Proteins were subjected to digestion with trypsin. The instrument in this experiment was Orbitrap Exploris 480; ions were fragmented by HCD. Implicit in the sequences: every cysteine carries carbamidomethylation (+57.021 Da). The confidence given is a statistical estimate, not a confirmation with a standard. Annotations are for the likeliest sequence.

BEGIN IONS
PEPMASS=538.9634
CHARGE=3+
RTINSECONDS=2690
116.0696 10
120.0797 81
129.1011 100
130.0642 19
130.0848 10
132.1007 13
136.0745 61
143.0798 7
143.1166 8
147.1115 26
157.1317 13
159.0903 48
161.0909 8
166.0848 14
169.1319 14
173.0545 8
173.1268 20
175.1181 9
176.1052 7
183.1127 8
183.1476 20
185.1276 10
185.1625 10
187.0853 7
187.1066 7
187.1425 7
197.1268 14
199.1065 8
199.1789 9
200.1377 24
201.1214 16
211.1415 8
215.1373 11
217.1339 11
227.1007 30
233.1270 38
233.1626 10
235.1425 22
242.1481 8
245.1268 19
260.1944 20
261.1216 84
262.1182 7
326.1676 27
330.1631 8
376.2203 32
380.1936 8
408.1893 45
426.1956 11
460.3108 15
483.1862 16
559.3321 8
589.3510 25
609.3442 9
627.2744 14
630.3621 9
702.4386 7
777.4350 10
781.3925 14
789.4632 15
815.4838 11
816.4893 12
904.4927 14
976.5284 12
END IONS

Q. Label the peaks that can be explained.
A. 129.1011 [y1-H2O+] | 130.0848 [y1-NH3+] | 147.1115 [y1+] | 159.0903 [imm. W] | 183.1127 [b2-NH3+] | 200.1377 [b2+] | 260.1944 [y2+] | 460.3108 [y4+] | 589.3510 [y5+] | 702.4386 [y6+] | 789.4632 [y7+] | 904.4927 [y8+]

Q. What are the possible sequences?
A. AKPEVWDSLETVIK
Match confidence: 99%
Next best: none

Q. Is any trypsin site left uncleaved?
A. It has none.